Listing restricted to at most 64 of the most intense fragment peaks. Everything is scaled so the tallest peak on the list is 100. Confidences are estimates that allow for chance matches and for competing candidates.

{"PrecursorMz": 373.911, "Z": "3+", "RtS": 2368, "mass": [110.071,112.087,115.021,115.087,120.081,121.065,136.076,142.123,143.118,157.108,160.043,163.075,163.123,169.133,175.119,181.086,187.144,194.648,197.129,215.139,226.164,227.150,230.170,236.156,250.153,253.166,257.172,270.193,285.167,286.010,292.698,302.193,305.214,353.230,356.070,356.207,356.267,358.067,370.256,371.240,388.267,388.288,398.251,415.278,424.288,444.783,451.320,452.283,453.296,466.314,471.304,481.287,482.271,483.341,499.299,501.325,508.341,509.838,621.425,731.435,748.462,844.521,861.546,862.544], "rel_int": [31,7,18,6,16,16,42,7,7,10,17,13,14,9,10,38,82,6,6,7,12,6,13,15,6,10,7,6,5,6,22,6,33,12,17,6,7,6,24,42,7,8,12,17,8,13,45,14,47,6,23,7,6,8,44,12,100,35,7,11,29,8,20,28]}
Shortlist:
1. TLRQLGK[TMTpro]	99%
Modifications: a TMTpro tag on K7
Molecular formula: C43[13C]7H91N13[15N]2O13
Cleavages seen: 6 of 6
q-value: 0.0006
Protein match: Carbamoyl-phosphate synthase [ammonia], mitochondrial (Cps1, Q8C196)
Fragment ions: 112.087 -> imm. R-17, 187.144 -> a2, 197.129 -> b2-18, 215.139 -> b2, 226.164 -> y1^2, 250.153 -> b4^2, 257.172 -> int(RQ-28), 270.193 -> int(LR), 285.167 -> int(RQ), 305.214 -> cleaved tag, 353.230 -> b3-18, 371.240 -> b3, 398.251 -> int(LRQ), 444.783 -> y5-17^2, 451.320 -> y1, 453.296 -> y5^2, 471.304 -> a4, 481.287 -> b4-18, 482.271 -> b4-17, 499.299 -> b4, 501.325 -> y6-17^2, 508.341 -> y2, 509.838 -> y6^2, 621.425 -> y3

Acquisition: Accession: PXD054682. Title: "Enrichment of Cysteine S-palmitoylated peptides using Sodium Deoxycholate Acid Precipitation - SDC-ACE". Species listed for the study: Acyrthosiphon pisum and Mus musculus. The study introduces SDC-ACE, an enrichment method for S-palmitoylated peptides based on their co-precipitation with sodium deoxycholate under acidic conditions. It is applied to mouse brain, to six mouse tissues compared by TMTpro labelling, and to brains of diabetic db/db mice versus wild type. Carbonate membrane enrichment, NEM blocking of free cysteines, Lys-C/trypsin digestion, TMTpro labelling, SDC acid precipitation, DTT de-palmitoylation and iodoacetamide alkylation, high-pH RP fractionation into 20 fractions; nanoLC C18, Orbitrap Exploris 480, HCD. Sample conditions: material: tissue membrane protein fraction (pooled TMT mix of six tissues); tmt channels: kidney, heart, brain, liver, brown adipose tissue, white adipose tissue (2 replicates each), tissue mixture; extract: SDC-ACE enriched de-palmitoylated peptides; method: TMTpro labelling, high pH RP fractionation, Orbitrap Exploris 480, HCD; fraction: high pH fraction 04. Protease for the digest: trypsin. Method used for fragmentation: HCD.